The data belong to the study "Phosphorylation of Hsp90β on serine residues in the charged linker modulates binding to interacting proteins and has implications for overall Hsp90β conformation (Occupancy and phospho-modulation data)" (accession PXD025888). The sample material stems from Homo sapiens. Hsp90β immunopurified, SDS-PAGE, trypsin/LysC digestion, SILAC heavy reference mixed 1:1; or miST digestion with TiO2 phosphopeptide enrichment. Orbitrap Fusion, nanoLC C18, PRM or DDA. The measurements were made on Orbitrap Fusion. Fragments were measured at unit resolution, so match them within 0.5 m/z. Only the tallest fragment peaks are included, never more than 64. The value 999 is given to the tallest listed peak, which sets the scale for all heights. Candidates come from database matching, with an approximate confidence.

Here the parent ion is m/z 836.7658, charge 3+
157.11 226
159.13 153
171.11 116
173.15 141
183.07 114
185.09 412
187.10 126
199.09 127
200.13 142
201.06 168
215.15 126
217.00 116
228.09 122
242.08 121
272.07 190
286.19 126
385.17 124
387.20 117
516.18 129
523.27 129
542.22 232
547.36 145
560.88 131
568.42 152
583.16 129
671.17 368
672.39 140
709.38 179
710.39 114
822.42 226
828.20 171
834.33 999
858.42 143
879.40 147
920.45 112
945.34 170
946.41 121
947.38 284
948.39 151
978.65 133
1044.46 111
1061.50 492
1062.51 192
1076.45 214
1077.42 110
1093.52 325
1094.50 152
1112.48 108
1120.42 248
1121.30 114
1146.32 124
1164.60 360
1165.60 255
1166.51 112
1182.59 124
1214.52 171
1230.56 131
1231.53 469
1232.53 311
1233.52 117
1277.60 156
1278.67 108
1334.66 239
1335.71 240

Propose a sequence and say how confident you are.
K[+8.0142]GSELWLGVDALGLNIYEQNDR[+10.0083]
Chance of being right: 0.99

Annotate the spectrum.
{"185.09": "y_1", "542.22": "y_4", "671.17": "y_5", "834.33": "y_6", "947.38": "y_7", "1061.50": "y_8", "1231.53": "y_10", "523.27": "b_5", "709.38": "b_6", "822.42": "b_7", "879.40": "b_8", "978.65": "b_9", "1093.52": "b_10", "547.36": "b_10²⁺", "1164.60": "b_11", "1277.60": "b_12", "1334.66": "b_13", "1044.46": "y_8-NH3", "1214.52": "y_10-NH3", "159.13": "W immonium", "948.39": "y_7+i", "1062.51": "y_8+i", "1094.50": "b_10+i", "1165.60": "b_11+i", "1232.53": "y_10+i", "1278.67": "b_12+i", "1335.71": "b_13+i"}